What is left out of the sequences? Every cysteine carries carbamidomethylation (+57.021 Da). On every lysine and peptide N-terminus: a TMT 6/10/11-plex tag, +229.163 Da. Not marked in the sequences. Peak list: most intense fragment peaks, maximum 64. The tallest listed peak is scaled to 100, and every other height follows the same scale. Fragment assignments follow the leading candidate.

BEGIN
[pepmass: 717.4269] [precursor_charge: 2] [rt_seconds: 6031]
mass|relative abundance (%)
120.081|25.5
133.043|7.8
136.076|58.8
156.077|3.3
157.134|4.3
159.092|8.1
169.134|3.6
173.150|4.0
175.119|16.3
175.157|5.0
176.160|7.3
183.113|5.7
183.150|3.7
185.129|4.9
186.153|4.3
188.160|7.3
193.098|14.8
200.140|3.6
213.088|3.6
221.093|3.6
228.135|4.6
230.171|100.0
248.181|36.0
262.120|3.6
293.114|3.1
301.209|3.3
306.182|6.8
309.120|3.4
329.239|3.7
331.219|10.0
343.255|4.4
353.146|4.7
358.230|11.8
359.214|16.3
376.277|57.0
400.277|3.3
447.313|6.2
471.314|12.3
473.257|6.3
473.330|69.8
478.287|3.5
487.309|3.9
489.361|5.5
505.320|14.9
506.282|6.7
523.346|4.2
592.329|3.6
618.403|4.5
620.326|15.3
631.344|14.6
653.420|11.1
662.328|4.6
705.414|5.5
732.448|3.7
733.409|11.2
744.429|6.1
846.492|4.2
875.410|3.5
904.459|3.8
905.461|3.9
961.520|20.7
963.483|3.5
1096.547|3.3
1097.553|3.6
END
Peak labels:
y1 +K: 376.277
y2 +P: 473.330
b1 +E: 359.214
b2 +F: 506.282
b3 +N: 620.326
b4 +L: 733.409
b5 +L: 846.492
b6 +D: 961.520
a1: 331.219
a2: 478.287
a3: 592.329
a4: 705.414
immonium F: 120.081
cleaved tag: 230.171
Peptide: EFNLLDPK
Probability: 0.70
Competing matches: EFNLIDPK (0.25)
Precursor neutral mass: 1432.839 Da
Apparently also in the isolation window: QICLCGYYENLEK [z=3] - b2 471.314, y2 505.320, y3 618.403, b3 631.344, y4 732.448, b4 744.429, b5 904.459

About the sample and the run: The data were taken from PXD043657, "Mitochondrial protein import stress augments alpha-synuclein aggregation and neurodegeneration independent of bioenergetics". Material from Mus musculus was analysed. Recorded for this sample: material: spinal cord, Triton X-100 insoluble fraction; extract: 0.5% Triton X-100 insoluble fraction. The digestion used trypsin. Mass spectrometer: Orbitrap Fusion Lumos.